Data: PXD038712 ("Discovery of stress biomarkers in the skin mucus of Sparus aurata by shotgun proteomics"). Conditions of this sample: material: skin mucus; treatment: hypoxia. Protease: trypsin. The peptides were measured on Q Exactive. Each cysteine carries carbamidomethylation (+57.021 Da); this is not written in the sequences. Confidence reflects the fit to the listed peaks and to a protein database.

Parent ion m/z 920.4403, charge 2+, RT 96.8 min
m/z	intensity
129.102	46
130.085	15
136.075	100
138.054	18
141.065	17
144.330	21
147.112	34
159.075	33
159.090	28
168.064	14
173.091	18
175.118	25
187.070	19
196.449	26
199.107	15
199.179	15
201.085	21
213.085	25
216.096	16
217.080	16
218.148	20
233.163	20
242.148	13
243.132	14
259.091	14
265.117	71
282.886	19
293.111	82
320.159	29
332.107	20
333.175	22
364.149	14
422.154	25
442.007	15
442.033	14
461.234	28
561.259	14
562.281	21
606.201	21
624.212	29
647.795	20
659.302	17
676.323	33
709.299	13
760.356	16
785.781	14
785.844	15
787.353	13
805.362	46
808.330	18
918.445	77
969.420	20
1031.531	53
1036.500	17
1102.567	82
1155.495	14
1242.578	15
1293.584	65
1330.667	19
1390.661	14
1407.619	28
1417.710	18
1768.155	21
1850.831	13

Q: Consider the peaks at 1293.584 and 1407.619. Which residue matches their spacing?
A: The step is 114.035; asparagine (N) has residue mass 114.043 and matches it.

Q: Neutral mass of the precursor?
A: That works out to 1838.866 Da: (m/z − 1.00728) × 2.

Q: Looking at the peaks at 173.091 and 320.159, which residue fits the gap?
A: Difference 147.068, in line with phenylalanine (F) (residue mass 147.068).

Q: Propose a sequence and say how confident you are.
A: TAFINPCYLQAEQER [good, 95%]

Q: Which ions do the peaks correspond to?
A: {"Y immonium": 136.075, "b(2)+": 173.091, "y(1)+": 175.118, "b(3)+": 320.159, "y(4)+": 561.259, "y(6)+": 760.356, "y(8)+": 1036.500, "y(10)+": 1293.584, "y(11)+": 1407.619}
Apparently also in the isolation window: YEESDIALLENTGADAK, charge 2, m/z 919.94; its peaks: y(1)+ 147.112, y(2)+ 218.148, b(2)+ 293.111, y(3)+ 333.175, b(3)+ 422.154, y(5)+ 461.234, y(6)+ 562.281, b(5)+ 624.212, y(7)+ 676.323, y(8)+ 805.362, b(7)+ 808.330, y(9)+ 918.445, y(10)+ 1031.531, y(11)+ 1102.567, y(14)+ 1417.710